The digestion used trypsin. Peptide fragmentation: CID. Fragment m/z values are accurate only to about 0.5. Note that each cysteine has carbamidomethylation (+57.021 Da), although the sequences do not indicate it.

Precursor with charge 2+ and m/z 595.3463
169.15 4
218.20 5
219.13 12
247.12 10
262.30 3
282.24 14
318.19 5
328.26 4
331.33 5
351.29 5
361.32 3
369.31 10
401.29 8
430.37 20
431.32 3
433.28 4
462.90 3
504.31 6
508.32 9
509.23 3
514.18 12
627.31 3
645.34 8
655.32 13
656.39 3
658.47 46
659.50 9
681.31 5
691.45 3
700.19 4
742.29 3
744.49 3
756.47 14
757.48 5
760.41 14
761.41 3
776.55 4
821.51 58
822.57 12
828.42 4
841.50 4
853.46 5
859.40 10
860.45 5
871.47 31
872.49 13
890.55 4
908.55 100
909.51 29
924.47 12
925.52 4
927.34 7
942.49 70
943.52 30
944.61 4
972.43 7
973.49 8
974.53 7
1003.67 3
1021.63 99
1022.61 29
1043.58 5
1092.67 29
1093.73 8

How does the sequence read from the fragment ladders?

The neutral mass of the precursor (m/z 595.3463, 2+) is 1188.678 Da.

y series, read from the C-terminus, starting from water plus a proton (19.018):
y2 218.20: +199.18 = a mass that would fit A + K/Q
y3 331.33: +113.13 = L/I
y4 430.37: +99.04 = V
y6 658.47: +228.10 = a mass that would fit D + L/I, or E + V, or M + P, or N + N
y7 821.51: +163.04 = Y
y8 908.55: +87.04 = S
y9 1021.63: +113.08 = L/I
y10 1092.67: +71.04 = A
What remains between the final y ion and the whole peptide (MH+)? 97.02 = P

Stepping through the b ions from the N-terminus, beginning from a proton (1.007):
b2 169.15: +168.14 = a mass that would fit A + P
b3 282.24: +113.09 = L/I
b4 369.31: +87.07 = S
b6 645.34: +276.03 = a mass that would fit E + F, or E + M(+15.99), or L/I + Y
b7 760.41: +115.07 = D
b8 859.40: +98.99 = V
b9 972.43: +113.03 = L/I
b10 1043.58: +71.15 = A
Whole peptide (MH+, less water) minus the last b ion: 128.09 = K/Q

Given the precursor mass, the b ion at 645.34 and the y ion at 658.47 break bonds that are 113.12 apart: L/I

For the matched peptide, PALSYLDVIAK, the calculated mass is 1188.675 Da. The mass differences alone cannot distinguish L from I or K from Q.

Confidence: firm, 99%
Peak identities:
169.15,b2
218.20,y2
282.24,b3
331.33,y3
351.29,b4-H2O
369.31,b4
430.37,y4
431.32,y4 13C
504.31,a5
627.31,b6-H2O
645.34,b6
658.47,y6
659.50,y6 13C
760.41,b7
761.41,b7 13C
821.51,y7
822.57,y7 13C
841.50,b8-H2O
859.40,b8
860.45,b8 13C
890.55,y8-H2O
908.55,y8
909.51,y8 13C
972.43,b9
1003.67,y9-H2O
1021.63,y9
1022.61,y9 13C
1043.58,b10
1092.67,y10
1093.73,y10 13C